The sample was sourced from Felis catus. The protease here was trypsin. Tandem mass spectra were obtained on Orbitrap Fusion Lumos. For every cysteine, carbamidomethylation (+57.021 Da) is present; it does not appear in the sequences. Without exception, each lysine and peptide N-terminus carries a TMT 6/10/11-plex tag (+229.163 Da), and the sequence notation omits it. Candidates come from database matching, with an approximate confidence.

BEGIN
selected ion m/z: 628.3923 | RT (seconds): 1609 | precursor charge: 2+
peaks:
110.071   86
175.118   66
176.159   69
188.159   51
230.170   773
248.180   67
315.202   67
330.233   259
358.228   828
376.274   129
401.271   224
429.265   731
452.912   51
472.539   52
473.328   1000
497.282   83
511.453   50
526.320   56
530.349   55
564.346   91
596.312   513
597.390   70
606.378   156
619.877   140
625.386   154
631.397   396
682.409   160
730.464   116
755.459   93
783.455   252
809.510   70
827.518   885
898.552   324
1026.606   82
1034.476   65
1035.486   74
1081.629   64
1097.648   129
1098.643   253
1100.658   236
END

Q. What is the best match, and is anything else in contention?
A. QAPVGTPK
Assignment confidence: 99%
Next best: nothing close

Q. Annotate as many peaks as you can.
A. 473.328 y2; 827.518 y6; 358.228 b1; 230.170 intact tag; 429.265 b2; 631.397 y4; 898.552 y7; 330.233 a1; 783.455 b6; 401.271 a2; 682.409 b5; 625.386 b4; 619.877 parent-NH3(2+); 376.274 y1; 730.464 y5; 755.459 a6; 809.510 y6-H2O; 597.390 a4; 526.320 b3

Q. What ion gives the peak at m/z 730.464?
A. m/z 730.464 is due to y5, that is, the last 5 residues (VGTPK), charge 1+.